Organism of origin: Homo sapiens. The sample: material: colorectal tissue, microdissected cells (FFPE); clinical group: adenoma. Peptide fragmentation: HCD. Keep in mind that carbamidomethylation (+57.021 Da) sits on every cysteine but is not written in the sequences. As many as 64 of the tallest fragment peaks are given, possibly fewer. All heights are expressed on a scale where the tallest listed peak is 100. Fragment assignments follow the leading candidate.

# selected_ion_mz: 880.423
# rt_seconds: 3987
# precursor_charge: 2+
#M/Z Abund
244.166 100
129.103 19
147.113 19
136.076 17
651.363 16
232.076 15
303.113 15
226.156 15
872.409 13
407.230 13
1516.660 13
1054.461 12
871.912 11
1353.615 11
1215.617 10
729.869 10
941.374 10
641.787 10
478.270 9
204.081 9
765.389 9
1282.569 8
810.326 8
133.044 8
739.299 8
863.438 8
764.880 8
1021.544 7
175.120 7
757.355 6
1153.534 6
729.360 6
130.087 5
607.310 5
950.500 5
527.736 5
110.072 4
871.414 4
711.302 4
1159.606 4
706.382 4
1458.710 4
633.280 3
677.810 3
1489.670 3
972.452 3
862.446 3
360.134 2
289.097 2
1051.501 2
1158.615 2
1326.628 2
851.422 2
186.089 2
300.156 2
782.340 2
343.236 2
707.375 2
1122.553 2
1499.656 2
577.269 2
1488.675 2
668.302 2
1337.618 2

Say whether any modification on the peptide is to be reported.
None to report.

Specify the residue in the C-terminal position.
K, that is, lysine.

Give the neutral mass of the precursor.
From (m/z − 1.00728) × 2 we get 1758.831 Da.

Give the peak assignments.
147.113: y1+, 244.166: y2+, 407.230: y3+, 478.270: y4+, 607.310: y5+, 706.382: y6+, 950.500: y8+, 1021.544: y9+, 1158.615: y10+, 1215.617: y11+, 729.360: y14++, 764.880: y15++, 232.076: b2+, 303.113: b3+, 360.134: b4+, 739.299: b8+, 810.326: b9+, 941.374: b10+, 1054.461: b11+, 527.736: b11++, 1153.534: b12+, 577.269: b12++, 1282.569: b13+, 641.787: b13++, 1353.615: b14+, 1516.660: b15+, 129.103: y1-H2O+, 130.087: y1-NH3+, 226.156: y2-H2O+, 633.280: b13-NH3++, 668.302: b14-H2O++, 1499.656: b15-NH3+, 133.044: a1+, 204.081: a2+, 711.302: a8+, 782.340: a9+, 1488.675: a15+, 871.414: prec-H2O++, 871.912: prec-NH3++, 186.089: int. GQ, 300.156: int. VEA, 110.072: immonium H, 136.076: immonium Y, 765.389: y15++ isotope, 872.409: prec-NH3++ isotope

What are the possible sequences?
CAAGGQGHAMIVEAYPK (confident, 99%)

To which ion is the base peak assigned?
Identity of m/z 244.166: y2+ - the last 2 residues (PK), charge 1+.

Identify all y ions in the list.
y1, y2, y3, y4, y5, y6, y8, y9, y10, y11, y14 and y15.